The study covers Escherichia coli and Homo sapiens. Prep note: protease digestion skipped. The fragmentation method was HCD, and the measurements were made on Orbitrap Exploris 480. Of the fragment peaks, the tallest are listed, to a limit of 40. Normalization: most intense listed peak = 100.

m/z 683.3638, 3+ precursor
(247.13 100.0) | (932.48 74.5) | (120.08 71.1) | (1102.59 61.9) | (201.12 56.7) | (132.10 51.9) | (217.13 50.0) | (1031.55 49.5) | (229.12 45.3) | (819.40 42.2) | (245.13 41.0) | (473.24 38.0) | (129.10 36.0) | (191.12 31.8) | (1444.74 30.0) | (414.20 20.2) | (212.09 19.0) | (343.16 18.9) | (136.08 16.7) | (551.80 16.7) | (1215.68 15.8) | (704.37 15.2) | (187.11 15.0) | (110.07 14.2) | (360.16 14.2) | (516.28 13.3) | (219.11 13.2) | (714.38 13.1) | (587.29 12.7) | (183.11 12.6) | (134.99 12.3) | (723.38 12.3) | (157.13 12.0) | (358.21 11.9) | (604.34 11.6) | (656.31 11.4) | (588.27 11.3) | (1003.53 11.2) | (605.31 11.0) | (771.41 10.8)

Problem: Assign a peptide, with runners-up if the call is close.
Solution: AFNSGKVDIVAINDPFIDL 99%

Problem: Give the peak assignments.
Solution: 120.08: imm F; 132.10: y1; 191.12: a2; 217.13: internal-PF-CO; 219.11: b2; 229.12: y2-H2O; 245.13: internal-PF; 247.13: y2; 343.16: internal-IND; 358.21: internal-PFI; 360.16: internal-DPF; 414.20: internal-AIND; 473.24: internal-DPFI; 516.28: b10^2; 551.80: b11^2; 604.34: y5; 605.31: b6; 704.37: b7; 771.41: b15^2; 819.40: b8; 932.48: b9; 1031.55: b10; 1102.59: b11; 1215.68: b12; 1444.74: b14

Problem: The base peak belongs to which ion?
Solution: m/z 247.13 is identified as y2, representing the last 2 residues (DL), charge 1+.

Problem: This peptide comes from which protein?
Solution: Glyceraldehyde-3-phosphate dehydrogenase (GAPDH, P04406, Homo sapiens), residues 22 to 40.

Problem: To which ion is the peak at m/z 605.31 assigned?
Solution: m/z 605.31 = b6; the first 6 residues (AFNSGK), charge 1+.